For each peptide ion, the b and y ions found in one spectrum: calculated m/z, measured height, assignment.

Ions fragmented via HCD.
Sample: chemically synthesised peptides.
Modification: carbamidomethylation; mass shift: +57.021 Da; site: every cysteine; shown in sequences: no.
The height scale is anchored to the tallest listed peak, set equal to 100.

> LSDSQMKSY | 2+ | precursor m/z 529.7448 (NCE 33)
[182.081, 64] [y1+]
[201.123, 37] [b2+]
[269.113, 59] [y2+]
[316.150, 9] [b3+]
[397.208, 42] [y3+]
[403.182, 5] [b4+]
[473.203, 10] [y8++]
[528.249, 27] [y4+]
[656.307, 8] [y5+]
[662.281, 8] [b6+]
[790.376, 16] [b7+]
[858.366, 52] [y7+]
[877.408, 14] [b8+]
[945.398, 100] [y8+]

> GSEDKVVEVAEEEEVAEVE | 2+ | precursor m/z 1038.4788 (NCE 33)
[145.061, 4] [b2+]
[148.060, 69] [y1+]
[247.129, 98] [y2+]
[274.103, 5] [b3+]
[376.171, 5] [y3+]
[389.130, 24] [b4+]
[447.209, 8] [y4+]
[472.240, 15] [b9++]
[507.759, 16] [b10++]
[572.280, 31] [b11++]
[616.294, 97] [b6+]
[636.801, 27] [b12++]
[701.323, 23] [b13++]
[715.362, 88] [b7+]
[765.844, 18] [b14++]
[844.405, 67] [b8+]
[844.417, 67] [y15++]
[915.418, 35] [b17++]
[943.473, 100] [b9+]
[1014.510, 65] [b10+]
[1143.553, 54] [b11+]
[1272.595, 26] [b12+]
[1401.638, 15] [b13+]
[1530.681, 31] [b14+]
[1629.749, 9] [b15+]

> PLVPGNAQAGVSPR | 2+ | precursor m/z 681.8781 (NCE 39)
[175.119, 57] [y1+]
[211.144, 100] [b2+]
[272.172, 9] [y2+]
[310.213, 9] [b3+]
[359.204, 37] [y3+]
[515.294, 10] [y5+]
[527.275, 14] [y11++]
[586.331, 15] [y6+]
[714.389, 11] [y7+]
[785.426, 11] [y8+]
[899.469, 6] [y9+]
[956.491, 13] [y10+]
[1053.544, 91] [y11+]
[1152.612, 8] [y12+]

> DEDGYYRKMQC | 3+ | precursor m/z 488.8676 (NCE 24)
[179.048, 6] [y1+]
[245.077, 15] [b2+]
[307.107, 1] [y2+]
[360.104, 2] [b3+]
[361.675, 1] [y5++]
[417.125, 1] [b4+]
[443.207, 5] [y6++]
[524.739, 3] [y7++]
[553.250, 26] [y8++]
[566.242, 1] [y4+]
[610.763, 100] [y9++]
[643.777, 1] [b10++]
[675.284, 5] [y10++]
[885.407, 1] [y6+]

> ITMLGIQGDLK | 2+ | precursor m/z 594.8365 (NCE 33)
[147.113, 18] [y1+]
[215.139, 42] [b2+]
[260.197, 20] [y2+]
[346.180, 14] [b3+]
[375.224, 5] [y3+]
[422.250, 4] [y8++]
[432.245, 27] [y4+]
[487.771, 4] [y9++]
[516.285, 5] [b5+]
[538.294, 1] [y10++]
[560.304, 22] [y5+]
[673.388, 13] [y6+]
[730.409, 100] [y7+]
[814.449, 2] [b8+]
[843.493, 52] [y8+]
[929.476, 2] [b9+]
[974.534, 53] [y9+]
[1075.582, 28] [y10+]

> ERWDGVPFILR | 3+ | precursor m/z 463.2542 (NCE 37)
[175.119, 25] [y1+]
[286.151, 9] [b2+]
[288.203, 10] [y2+]
[323.208, 21] [y5++]
[401.287, 37] [y3+]
[472.230, 2] [b3+]
[548.355, 74] [y4+]
[587.257, 41] [b4+]
[644.279, 100] [b5+]
[645.408, 87] [y5+]
[743.347, 16] [b6+]
[987.468, 1] [b8+]

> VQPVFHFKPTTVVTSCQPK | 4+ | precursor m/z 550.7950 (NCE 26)
[147.113, 7] [y1+]
[228.134, 57] [b2+]
[244.166, 5] [y2+]
[360.671, 6] [y6++]
[410.205, 6] [y7++]
[494.282, 5] [b13+++]
[532.255, 11] [y4+]
[619.287, 30] [y5+]
[653.005, 4] [b17+++]
[658.349, 100] [y17+++]
[691.385, 7] [b12++]
[720.334, 61] [y6+]
[815.424, 4] [y14++]
[819.403, 27] [y7+]
[855.451, 3] [b7+]
[888.959, 3] [y15++]

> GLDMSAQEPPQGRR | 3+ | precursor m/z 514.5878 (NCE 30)
[171.113, 17] [b2+]
[175.119, 4] [y1+]
[286.140, 16] [b3+]
[307.180, 1] [y5++]
[355.706, 24] [y6++]
[417.180, 1] [b4+]
[420.228, 2] [y7++]
[484.257, 7] [y8++]
[504.212, 1] [b5+]
[519.776, 19] [y9++]
[563.292, 55] [y10++]
[628.812, 43] [y11++]
[686.325, 100] [y12++]
[710.406, 6] [y6+]
[839.448, 1] [y7+]

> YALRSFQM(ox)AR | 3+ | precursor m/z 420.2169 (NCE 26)
[175.119, 2] [y1+]
[235.108, 8] [b2+]
[246.156, 2] [y2+]
[252.650, 1] [b4++]
[393.191, 4] [y3+]
[456.229, 5] [y7++]
[512.771, 66] [y8++]
[521.250, 3] [y4+]
[548.290, 100] [y9++]
[591.325, 1] [b5+]
[668.318, 1] [y5+]
[738.393, 2] [b6+]
[755.350, 2] [y6+]

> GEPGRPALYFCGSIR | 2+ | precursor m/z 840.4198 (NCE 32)
[175.119, 19] [y1+]
[187.071, 3] [b2+]
[288.203, 3] [y2+]
[375.235, 1] [y3+]
[432.257, 2] [y4+]
[497.247, 16] [b5+]
[592.287, 3] [y5+]
[653.306, 1] [b12++]
[665.337, 1] [b7+]
[670.351, 2] [y11++]
[696.822, 1] [b13++]
[698.861, 1] [y12++]
[747.388, 100] [y13++]
[778.421, 2] [b8+]
[902.419, 6] [y7+]
[941.484, 3] [b9+]
[1015.503, 4] [y8+]
[1086.540, 2] [y9+]
[1088.552, 3] [b10+]
[1183.593, 46] [y10+]
[1248.583, 1] [b11+]
[1305.604, 2] [b12+]
[1392.636, 3] [b13+]
[1505.721, 2] [b14+]

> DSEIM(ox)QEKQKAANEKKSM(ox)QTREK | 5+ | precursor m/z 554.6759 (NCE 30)
[147.113, 100] [y1+]
[203.066, 91] [b2+]
[332.109, 33] [b3+]
[448.219, 26] [y7++]
[512.266, 25] [y8++]
[512.931, 20] [y13+++]
[533.304, 22] [y4+]
[555.630, 29] [y14+++]
[641.014, 33] [y16+++]
[684.029, 29] [y17+++]
[697.856, 28] [y11++]
[726.715, 35] [y18+++]
[733.375, 57] [y12++]
[768.894, 38] [y13++]
[775.727, 49] [y19+++]

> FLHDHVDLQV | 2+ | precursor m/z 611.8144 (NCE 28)
[118.086, 8] [y1+]
[246.145, 24] [y2+]
[261.160, 10] [b2+]
[325.656, 1] [b5++]
[359.229, 5] [y3+]
[375.190, 5] [b6++]
[398.219, 13] [b3+]
[432.704, 100] [b7++]
[474.256, 1] [y4+]
[481.738, 6] [y8++]
[489.246, 76] [b8++]
[513.246, 8] [b4+]
[553.275, 93] [b9++]
[650.305, 20] [b5+]
[710.383, 2] [y6+]
[749.373, 30] [b6+]
[825.410, 4] [y7+]
[864.400, 82] [b7+]
[962.469, 14] [y8+]
[977.484, 96] [b8+]
[1105.542, 18] [b9+]

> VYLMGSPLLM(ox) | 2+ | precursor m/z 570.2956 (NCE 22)
[166.053, 100] [y1+]
[263.139, 62] [b2+]
[279.137, 42] [y2+]
[376.223, 30] [b3+]
[489.274, 72] [y4+]
[507.264, 12] [b4+]
[576.306, 13] [y5+]
[633.328, 32] [y6+]
[651.317, 17] [b6+]
[764.368, 30] [y7+]
[861.454, 25] [b8+]
[974.538, 40] [b9+]